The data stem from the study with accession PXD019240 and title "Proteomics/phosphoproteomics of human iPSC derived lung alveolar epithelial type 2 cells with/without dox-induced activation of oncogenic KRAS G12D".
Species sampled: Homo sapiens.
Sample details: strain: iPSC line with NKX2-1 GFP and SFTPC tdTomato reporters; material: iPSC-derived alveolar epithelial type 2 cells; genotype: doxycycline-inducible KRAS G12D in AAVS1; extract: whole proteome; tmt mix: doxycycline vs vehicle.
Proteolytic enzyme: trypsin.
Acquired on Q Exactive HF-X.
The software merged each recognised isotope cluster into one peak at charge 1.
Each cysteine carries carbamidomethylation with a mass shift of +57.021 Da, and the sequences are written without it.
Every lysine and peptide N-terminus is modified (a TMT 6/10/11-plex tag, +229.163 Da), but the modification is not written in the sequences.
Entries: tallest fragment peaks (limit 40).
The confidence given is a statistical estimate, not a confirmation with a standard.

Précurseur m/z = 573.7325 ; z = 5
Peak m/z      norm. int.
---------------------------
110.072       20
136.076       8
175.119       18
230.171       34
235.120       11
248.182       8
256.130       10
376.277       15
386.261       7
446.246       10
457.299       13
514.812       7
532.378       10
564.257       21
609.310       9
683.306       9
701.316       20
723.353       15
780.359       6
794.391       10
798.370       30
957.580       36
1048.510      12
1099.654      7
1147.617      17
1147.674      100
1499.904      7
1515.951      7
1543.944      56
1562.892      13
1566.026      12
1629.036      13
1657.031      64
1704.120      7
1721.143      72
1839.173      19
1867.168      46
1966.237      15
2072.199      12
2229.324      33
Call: TKGPDAASKLPLVTPHTQCR
Estimated confidence: 0.99
Alternative assignments: none in contention
Matched intensity: 52%; Bonds covered: 11 of 19; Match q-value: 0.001; Taxon: Homo sapiens
Fragment ions:
y1 +R: 175.119
y4 +TQC: 564.257
y5 +H: 701.316
y6 +P: 798.370
b5: 957.580
b6++ +A: 514.812
b7 +A: 1099.654
b9 +SK: 1543.944
b10 +L: 1657.031
b12 +PL: 1867.168
b13 +V: 1966.237
y5-H2O: 683.306
y6-H2O: 780.359
a9: 1515.951
a10: 1629.036
a12: 1839.173
int PH: 235.120
imm. H: 110.072
whole tag: 230.171